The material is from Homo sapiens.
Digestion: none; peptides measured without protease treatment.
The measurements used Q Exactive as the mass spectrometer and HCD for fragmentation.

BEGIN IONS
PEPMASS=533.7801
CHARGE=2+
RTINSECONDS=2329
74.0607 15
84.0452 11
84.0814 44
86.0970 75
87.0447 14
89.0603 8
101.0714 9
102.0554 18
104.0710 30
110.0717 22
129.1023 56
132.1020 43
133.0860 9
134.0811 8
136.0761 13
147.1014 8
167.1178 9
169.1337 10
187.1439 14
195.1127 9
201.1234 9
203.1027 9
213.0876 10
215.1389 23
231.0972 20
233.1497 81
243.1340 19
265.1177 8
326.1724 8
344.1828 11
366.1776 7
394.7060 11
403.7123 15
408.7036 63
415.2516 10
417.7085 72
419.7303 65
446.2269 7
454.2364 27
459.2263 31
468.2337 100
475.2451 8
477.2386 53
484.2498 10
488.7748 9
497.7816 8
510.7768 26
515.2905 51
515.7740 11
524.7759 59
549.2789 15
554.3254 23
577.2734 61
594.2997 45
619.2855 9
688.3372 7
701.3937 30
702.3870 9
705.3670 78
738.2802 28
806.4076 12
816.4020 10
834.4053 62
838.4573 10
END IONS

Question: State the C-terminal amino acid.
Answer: That is leucine or isoleucine (L/I).

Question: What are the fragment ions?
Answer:
132.1020  y1+ +I
233.1497  y2+ +T
577.2734  b5+
705.3670  b6+ +K
834.4053  b7+ +E
417.7085  b7++
468.2337  b8++ +T
215.1389  y2-H2O+
344.1828  y3-H2O+
688.3372  b6-NH3+
816.4020  b7-H2O+
408.7036  b7-H2O++
459.2263  b8-H2O++
549.2789  a5+
524.7759  precursor-H2O++
203.1027  internal ET-CO
213.0876  internal ET-H2O
231.0972  internal ET
74.0607  imm. T
84.0452  imm. E-H2O
84.0814  imm. K-NH3
86.0970  imm. L/I
102.0554  imm. E

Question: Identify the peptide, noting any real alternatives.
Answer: REGSFKETI 0.85; or TTRAQFETL 0.15
More than one peptide fits the precursor and some of the fragments.

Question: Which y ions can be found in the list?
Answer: y1 and y2.

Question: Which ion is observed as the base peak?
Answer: The ion b8++ gives the peak at m/z 468.2337; it corresponds to the first 8 residues (REGSFKET), charge 2+.